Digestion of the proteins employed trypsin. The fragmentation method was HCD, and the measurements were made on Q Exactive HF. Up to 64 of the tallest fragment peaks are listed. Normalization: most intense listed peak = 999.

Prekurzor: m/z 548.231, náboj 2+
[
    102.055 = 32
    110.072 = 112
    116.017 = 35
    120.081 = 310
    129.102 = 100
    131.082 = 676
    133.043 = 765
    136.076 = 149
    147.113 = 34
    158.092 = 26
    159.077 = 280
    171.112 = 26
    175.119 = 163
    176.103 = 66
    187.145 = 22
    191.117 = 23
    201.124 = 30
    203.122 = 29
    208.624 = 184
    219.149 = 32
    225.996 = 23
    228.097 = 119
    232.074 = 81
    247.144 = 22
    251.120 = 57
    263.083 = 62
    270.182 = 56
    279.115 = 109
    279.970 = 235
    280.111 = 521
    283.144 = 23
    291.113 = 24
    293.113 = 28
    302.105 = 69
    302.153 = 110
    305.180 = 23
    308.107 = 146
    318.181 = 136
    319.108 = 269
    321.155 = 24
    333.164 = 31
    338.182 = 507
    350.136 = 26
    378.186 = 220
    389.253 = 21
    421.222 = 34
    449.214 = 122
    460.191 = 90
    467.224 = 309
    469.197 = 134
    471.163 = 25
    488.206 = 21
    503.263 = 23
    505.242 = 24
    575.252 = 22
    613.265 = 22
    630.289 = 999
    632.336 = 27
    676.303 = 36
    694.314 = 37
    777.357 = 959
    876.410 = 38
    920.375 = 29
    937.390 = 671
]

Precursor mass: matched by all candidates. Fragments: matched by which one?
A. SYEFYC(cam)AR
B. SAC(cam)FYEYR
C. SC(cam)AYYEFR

B, i.e. SAC(cam)FYEYR.

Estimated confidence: 0.99
Marked peaks: {"102.06": "immonium E", "120.08": "immonium F", "131.08": "a2", "133.04": "immonium C(cam)", "136.08": "immonium Y", "158.09": "y1-NH3", "159.08": "b2", "175.12": "y1", "232.07": "internal AC(cam)", "280.11": "internal C(cam)F-CO", "291.11": "a3", "293.11": "internal YE", "308.11": "internal C(cam)F", "319.11": "b3", "321.16": "y2-NH3", "338.18": "y2", "449.21": "y3-H2O", "460.19": "y6-H2O++", "467.22": "y3", "469.20": "y6++", "613.27": "y4-NH3", "630.29": "y4", "777.36": "y5", "937.39": "y6"}